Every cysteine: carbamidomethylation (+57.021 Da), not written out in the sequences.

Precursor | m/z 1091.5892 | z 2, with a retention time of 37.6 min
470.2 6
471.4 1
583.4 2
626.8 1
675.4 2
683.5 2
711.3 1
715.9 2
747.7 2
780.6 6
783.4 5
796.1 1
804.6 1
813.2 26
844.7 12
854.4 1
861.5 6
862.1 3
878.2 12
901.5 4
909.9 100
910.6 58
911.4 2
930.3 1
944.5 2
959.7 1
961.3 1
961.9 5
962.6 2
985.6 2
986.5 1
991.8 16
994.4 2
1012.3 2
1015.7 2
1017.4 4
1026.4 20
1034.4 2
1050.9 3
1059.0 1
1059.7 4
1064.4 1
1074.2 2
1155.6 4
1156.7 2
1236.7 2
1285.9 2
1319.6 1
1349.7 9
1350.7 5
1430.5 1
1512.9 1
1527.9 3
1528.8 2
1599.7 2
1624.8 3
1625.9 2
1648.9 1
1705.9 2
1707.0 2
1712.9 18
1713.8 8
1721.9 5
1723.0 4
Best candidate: SLYPPPPPPQHLQM[Oxidation]LPLQL (almost certain)
Modifications: oxidation on M14
Formula: C103H160N24O26S
Precursor mass error: -0.8 ppm
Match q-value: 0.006
Precursor neutral mass: 2181.164 Da
Specificity: one end was not made by the enzyme
Residues whose order the peaks leave open: S1-L2, P7-M14, P16-Q18
Identified fragments: 909.9 y16++, 813.2 y14++, 1026.4 b18++, 1712.9 b15+, 991.8 y17++, 1713.8 b15+ M+1, 861.5 y15++, 470.2 y4+, 1721.9 y15+, 1723.0 y15+ M+1, 1527.9 y13+, 1624.8 y14+, 1528.8 y13+ M+1, 1625.9 y14+ M+1, 1599.7 b14+, 583.4 y5+

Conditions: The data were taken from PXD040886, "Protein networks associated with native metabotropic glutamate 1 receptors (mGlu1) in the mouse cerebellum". The sample is from Mus musculus. Digestion: trypsin. Fragmentation: CID; instrument: LTQ Orbitrap. Fragment tolerance: 0.5 m/z.